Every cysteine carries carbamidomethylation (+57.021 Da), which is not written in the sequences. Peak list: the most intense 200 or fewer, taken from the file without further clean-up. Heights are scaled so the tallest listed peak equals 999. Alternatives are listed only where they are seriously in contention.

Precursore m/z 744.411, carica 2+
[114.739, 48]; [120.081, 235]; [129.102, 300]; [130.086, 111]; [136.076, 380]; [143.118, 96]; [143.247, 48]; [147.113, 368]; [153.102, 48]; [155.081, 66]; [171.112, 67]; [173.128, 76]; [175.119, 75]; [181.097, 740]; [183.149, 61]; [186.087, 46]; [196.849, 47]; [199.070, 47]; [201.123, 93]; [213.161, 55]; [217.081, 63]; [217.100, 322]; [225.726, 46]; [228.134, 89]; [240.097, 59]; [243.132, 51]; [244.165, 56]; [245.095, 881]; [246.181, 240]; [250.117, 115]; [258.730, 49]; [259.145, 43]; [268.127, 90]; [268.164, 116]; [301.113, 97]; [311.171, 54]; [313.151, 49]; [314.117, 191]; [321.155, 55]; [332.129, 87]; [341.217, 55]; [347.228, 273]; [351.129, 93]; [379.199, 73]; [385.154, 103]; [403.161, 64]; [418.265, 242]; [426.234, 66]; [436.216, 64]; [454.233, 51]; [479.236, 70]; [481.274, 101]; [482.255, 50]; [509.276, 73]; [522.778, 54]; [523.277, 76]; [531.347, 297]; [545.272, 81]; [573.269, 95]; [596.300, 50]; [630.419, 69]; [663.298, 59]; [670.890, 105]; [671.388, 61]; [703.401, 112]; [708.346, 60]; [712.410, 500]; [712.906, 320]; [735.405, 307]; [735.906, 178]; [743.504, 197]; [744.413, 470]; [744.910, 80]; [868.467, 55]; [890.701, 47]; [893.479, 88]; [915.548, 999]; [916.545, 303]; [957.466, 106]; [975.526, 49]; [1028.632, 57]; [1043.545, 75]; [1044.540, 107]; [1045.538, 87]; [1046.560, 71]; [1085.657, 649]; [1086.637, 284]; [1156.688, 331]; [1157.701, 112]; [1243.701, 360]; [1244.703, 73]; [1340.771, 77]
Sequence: M(+15.99)PSAGIGDLVLATVK (0.99)
Formula: C65H114N16O21S
Theoretical neutral mass: 1486.8065 Da
Observed mass: 1486.807 Da
Order taken from the database: G7-L9
Peak assignments: y9 at 915.548, b2 at 245.095, b2-CH4SO at 181.097, y11 at 1085.657, prec-CH4SO^2+ at 712.410, prec^2+ at 744.413, y1 at 147.113, y12 at 1156.688, a2 at 217.100, prec-CH4SO^2+ isotope at 712.906, prec-H2O^2+ at 735.405, y9 isotope at 916.545, y1-H2O at 129.102, y5 at 531.347, y3 at 347.228, y4 at 418.265, y2 at 246.181, b3-H2O at 314.117, prec-H2O^2+ isotope at 735.906, y12 isotope at 1157.701, y1-NH3 at 130.086, b10 at 957.466, y14^2+ at 670.890, b4-H2O at 385.154, int GI-CO at 143.118, b6 at 573.269, int TV at 201.123, b3-CH4SO at 268.127, int GIG at 228.134, b3 at 332.129, a6 at 545.272, prec^2+ isotope at 744.910, y14 at 1340.771, int TV-CO at 173.128, y6 at 630.419, int GI at 171.112, int PSAGI at 426.234, b4 at 403.161, y14^2+ isotope at 671.388, y10 at 1028.632, int LV at 213.161, int PSAG at 313.151

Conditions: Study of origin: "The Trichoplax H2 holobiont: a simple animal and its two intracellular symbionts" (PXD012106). Organism of origin: Trichoplax sp. H2. Cleavage enzyme: trypsin. Spectra were recorded on Q Exactive using HCD fragmentation.